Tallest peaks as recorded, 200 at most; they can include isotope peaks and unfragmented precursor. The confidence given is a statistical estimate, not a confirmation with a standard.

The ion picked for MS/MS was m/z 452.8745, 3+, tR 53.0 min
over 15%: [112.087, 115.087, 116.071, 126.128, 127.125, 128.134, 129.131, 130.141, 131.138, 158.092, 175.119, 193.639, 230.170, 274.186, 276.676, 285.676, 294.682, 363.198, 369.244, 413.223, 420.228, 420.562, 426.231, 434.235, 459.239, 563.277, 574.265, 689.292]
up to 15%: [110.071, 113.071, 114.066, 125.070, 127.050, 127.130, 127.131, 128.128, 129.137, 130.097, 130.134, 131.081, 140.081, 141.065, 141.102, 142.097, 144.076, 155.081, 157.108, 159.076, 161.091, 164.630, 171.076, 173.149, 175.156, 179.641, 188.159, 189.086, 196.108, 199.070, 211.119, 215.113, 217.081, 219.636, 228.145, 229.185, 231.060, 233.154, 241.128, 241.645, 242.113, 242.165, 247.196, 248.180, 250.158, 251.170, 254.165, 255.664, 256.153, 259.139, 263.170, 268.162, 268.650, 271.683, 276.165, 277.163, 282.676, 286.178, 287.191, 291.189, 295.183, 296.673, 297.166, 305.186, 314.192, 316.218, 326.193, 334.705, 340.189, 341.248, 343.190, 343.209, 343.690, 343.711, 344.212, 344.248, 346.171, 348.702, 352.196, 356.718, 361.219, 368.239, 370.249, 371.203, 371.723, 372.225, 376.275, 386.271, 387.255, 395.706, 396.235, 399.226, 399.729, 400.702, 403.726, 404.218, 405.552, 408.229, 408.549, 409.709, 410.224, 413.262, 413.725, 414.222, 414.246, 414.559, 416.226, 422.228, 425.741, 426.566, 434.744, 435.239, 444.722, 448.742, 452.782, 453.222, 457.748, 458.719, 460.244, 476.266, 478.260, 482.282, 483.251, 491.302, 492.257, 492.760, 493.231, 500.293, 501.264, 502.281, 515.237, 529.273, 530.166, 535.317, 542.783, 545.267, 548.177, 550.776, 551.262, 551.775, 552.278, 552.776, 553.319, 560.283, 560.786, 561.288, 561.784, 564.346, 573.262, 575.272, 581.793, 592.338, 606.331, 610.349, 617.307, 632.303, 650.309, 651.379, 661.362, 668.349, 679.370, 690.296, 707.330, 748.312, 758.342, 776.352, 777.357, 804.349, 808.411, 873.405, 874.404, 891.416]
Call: (+229.16)-GGDDDARS(+79.97)VR
Probability correct: 99%
Competing matches: none
Theoretical neutral mass: 1355.6034 Da
Precursor error: -1.2 ppm
Explained intensity: 45%
Cleavages seen: 7 of 9
Taxon: Chlamydomonas reinhardtii
Fragment matches: 112.087 imm R-NH3 | 126.128 reporter ion | 127.125 reporter ion | 127.130 reporter ion | 127.131 reporter ion | 128.128 reporter ion | 128.134 reporter ion | 129.131 reporter ion | 129.137 reporter ion | 130.134 reporter ion | 130.141 reporter ion | 131.138 reporter ion | 157.108 y1-H2O | 158.092 y1-NH3 | 175.119 y1 | 230.170 whole tag | 250.158 y4-H3PO4²⁺ | 274.186 y2 | 285.676 y5-H3PO4²⁺ | 286.178 y5-H3PO4²⁺ iso1 | 287.191 b1 | 316.218 a2 | 343.190 y6-H3PO4²⁺ | 343.209 y3-H3PO4 | 343.690 y6-H3PO4²⁺ iso1 | 400.702 y7-H3PO4²⁺ | 458.719 b7²⁺ | 459.239 b3 | 460.244 b3 iso1 | 493.231 b8-H3PO4²⁺ | 574.265 b4 | 575.272 b4 iso1 | 650.309 y5-H2O | 689.292 b5 | 690.296 b5 iso1

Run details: Sample from Chlamydomonas reinhardtii. Peptides were generated by digestion with trypsin. Fragmentation technique: HCD.